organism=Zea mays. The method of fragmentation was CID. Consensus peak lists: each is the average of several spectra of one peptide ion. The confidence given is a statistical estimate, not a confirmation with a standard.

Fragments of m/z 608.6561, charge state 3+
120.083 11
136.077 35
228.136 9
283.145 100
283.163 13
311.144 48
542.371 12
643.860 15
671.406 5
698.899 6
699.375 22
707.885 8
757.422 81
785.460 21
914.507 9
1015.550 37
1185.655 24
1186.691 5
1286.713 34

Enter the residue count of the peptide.
Number of residues: 16.

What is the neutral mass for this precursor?
1822.946 Da, found by subtracting 1.00728 from the m/z and multiplying the difference by 3.

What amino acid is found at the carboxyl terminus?
Residue: lysine (K).

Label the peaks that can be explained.
y5 (542.371), y6 +E (671.406), y7 +N (785.460), y8 +E (914.507), y9 +T (1015.550), y11 +GL (1185.655), y12 +T (1286.713), y12^2 (643.860), y13^2 +Q (707.885), y14^2 +V (757.422), b2 +YF (311.144), y13-NH3^2 (699.375), a2 (283.145), internal VQ (228.136), Imm-F (120.083), Imm-Y (136.077)

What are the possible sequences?
1. YFVQTGLTENEGPLKK (0.99)

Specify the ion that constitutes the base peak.
m/z 283.145 is assigned as a2, that is, the first 2 residues (YF), charge 1+, minus CO.

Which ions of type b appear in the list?
b2.

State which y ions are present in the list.
y5, y6, y7, y8, y9, y11, y12, y13 and y14.